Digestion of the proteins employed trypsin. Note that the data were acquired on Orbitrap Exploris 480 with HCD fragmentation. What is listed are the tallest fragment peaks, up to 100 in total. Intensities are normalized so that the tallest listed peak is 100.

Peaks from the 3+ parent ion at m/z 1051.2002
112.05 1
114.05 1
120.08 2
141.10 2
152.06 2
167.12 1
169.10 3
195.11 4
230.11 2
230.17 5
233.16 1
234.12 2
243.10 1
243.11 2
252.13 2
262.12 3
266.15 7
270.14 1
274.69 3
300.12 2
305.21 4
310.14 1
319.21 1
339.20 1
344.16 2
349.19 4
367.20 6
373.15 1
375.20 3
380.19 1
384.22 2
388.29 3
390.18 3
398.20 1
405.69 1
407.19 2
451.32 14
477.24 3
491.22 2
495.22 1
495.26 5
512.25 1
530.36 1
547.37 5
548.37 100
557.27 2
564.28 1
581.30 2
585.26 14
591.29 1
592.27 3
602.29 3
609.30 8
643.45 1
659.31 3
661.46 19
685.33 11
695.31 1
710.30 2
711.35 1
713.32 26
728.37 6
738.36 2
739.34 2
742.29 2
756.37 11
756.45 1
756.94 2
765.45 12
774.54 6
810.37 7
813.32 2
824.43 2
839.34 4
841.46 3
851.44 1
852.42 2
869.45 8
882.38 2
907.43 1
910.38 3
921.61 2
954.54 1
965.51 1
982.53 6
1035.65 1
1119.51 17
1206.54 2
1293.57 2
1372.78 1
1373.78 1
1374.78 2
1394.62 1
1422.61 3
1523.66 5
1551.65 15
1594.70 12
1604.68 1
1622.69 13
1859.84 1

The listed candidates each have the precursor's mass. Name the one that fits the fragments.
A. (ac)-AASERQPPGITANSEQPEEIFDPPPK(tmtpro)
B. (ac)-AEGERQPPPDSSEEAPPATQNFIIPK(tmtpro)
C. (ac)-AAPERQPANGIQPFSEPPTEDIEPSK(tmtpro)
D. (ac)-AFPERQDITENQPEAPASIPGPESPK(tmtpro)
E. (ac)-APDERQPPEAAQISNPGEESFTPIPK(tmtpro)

Choice B ((ac)-AEGERQPPPDSSEEAPPATQNFIIPK(tmtpro)).

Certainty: near certain
Marked peaks:
ion	m/z
y1+	451.32
y2+	548.37
y2++	274.69
y3+	661.46
y4+	774.54
y5+	921.61
y6+	1035.65
y11++	765.45
b1+	114.05
b2+	243.10
b3+	300.12
b5+	585.26
b6+	713.32
b7+	810.37
b7++	405.69
b8+	907.43
b10+	1119.51
b11+	1206.54
b12+	1293.57
b13+	1422.61
b14+	1551.65
b15+	1622.69
y2-H2O+	530.36
y3-H2O+	643.45
y11-H2O++	756.45
y11-NH3++	756.94
b6-H2O+	695.31
b15-H2O+	1604.68
a5+	557.27
a6+	685.33
a13+	1394.62
a14+	1523.66
a15+	1594.70
int(AP-CO)	141.10
int(PP-CO)	167.12
int(AP)	169.10
int(PP)	195.11
int(TQ)	230.11
int(NF-CO)	234.12
int(QN)	243.11
int(PAT-H2O)	252.13
int(NF)	262.12
int(APP)	266.15
int(PAT)	270.14
int(PPD)	310.14
int(TQN)	344.16
int(PPAT)	367.20
int(NFI)	375.20
int(QNF)	390.18
int(PATQ)	398.20
int(PPPD)	407.19
int(TQNF)	491.22
int(PPATQ)	495.26
int(PATQN)	512.25
int(PPATQN)	609.30
int(PATQNF)	659.31
Imm-F	120.08
whole tag	305.21